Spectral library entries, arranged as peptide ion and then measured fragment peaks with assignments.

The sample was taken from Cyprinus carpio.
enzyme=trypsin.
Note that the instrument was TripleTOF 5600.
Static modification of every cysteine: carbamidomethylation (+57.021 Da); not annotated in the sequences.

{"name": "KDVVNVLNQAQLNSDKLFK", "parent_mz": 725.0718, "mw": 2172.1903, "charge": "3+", "m_z": [129.103,215.119,226.122,228.133,242.149,243.110,244.130,313.182,325.191,339.164,343.199,356.198,407.237,427.214,442.261,539.280,540.271,556.313,573.307,627.400,638.326,655.369,671.369,751.410,768.459,782.397,850.432,851.466,852.457,882.496,947.513,964.541,982.486,1010.571,1011.540,1075.609,1076.559,1093.529,1093.615,1163.638], "ab": [63,23,34,27,23,22,22,29,34,22,22,29,22,30,58,64,22,29,29,23,34,81,28,28,100,23,23,54,34,34,28,83,23,23,28,23,23,46,36,23], "label": ["y1-H2O","","b2-H2O","LN internal","QL internal","NQ internal","b2","","b3-H2O","","b3","","","","b4","b5-NH3","","b5","","","","b6","","y13-NH3++","b7","","","y7","","b8","y8-NH3","y8","","b9","","","","","","y10"]}
ID confidence: 99%

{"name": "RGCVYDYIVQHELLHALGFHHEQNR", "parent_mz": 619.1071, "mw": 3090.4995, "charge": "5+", "m_z": [102.056,110.072,120.080,129.102,136.076,213.154,221.105,242.154,249.161,251.107,267.110,279.096,301.179,342.159,364.238,378.141,417.221,445.233,450.283,473.228,509.225,546.261,589.342,604.312,604.803,613.303,636.294,673.332,683.324,751.319,761.335,766.420,817.393,914.371,919.476,1025.465,1027.461,1126.529,1208.581,1346.652], "ab": [9,23,11,9,36,8,7,9,7,14,13,16,8,9,7,7,13,19,7,26,8,13,15,7,10,9,13,10,52,100,7,11,8,41,9,15,11,8,11,9], "label": ["imm(E)","imm(H)","imm(F)","","imm(Y)","","","","","","HE internal","YD internal","","y5++","","","y3","a4","","b4","","y4","","","y10++","y15+++","b5","y11++","y5","b6","","","b13++","b7","y15++","","b8","b9","y10",""]}
ID confidence: 99%